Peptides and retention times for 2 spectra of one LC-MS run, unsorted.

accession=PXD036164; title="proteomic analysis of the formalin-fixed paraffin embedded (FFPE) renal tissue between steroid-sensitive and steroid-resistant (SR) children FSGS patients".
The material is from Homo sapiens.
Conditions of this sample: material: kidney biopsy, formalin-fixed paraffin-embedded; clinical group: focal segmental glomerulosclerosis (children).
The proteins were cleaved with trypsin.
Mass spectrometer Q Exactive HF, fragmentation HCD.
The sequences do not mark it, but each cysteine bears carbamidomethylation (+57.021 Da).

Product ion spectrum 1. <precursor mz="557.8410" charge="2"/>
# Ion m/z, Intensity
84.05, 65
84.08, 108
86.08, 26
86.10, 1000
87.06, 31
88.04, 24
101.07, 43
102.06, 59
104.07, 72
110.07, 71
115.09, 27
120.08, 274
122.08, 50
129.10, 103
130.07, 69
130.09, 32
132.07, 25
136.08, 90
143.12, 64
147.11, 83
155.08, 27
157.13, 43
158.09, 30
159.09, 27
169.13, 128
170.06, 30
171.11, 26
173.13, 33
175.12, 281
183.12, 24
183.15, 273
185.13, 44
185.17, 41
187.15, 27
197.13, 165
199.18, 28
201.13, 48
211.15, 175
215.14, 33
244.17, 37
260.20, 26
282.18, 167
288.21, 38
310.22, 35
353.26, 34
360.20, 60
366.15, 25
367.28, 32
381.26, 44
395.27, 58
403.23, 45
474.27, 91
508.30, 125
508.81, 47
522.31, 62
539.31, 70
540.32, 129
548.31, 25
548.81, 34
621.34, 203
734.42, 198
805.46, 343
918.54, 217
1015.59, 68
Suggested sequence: VPLALFALN[+0.9840]R, 98%
Annotation:
immonium L/I: 86.10
immonium F: 120.08
internal LA-CO: 157.13
y1-NH3: 158.09
a2: 169.13
y1: 175.12
internal PL-CO: 183.15
internal LA: 185.13
b2: 197.13
internal PL: 211.15
internal PLA: 282.18
b3: 310.22
b4: 381.26
y3: 403.23
y4: 474.27
y9^2: 508.30
y5: 621.34
y6: 734.42
y7: 805.46
y8: 918.54
y9: 1015.59
Elution time: 55.0 minutes

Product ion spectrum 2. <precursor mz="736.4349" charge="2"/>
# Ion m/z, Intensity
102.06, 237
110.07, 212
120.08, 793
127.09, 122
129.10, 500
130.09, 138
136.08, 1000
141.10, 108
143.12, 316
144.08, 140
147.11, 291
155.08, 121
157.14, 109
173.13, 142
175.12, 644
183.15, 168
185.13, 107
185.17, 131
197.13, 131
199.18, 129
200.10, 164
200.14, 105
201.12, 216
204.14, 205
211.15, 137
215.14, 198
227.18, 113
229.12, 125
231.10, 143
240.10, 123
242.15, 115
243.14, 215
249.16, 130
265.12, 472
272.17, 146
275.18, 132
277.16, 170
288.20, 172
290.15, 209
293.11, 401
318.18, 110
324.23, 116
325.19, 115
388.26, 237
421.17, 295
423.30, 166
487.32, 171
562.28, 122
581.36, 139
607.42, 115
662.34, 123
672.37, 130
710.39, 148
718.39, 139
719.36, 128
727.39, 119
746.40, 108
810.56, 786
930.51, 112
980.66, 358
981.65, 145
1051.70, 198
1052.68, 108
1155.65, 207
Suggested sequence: YQ[+0.9840]QAGLPLIVLAGK, 99%
Annotation:
y1-H2O: 129.10
y1-NH3: 130.09
immonium Y: 136.08
y1: 147.11
y2: 204.14
internal AGL: 242.15
a2: 265.12
y3: 275.18
b2: 293.11
y4: 388.26
b3: 421.17
y5: 487.32
y8: 810.56
y10: 980.66
y11: 1051.70
Elution time: 55.8 minutes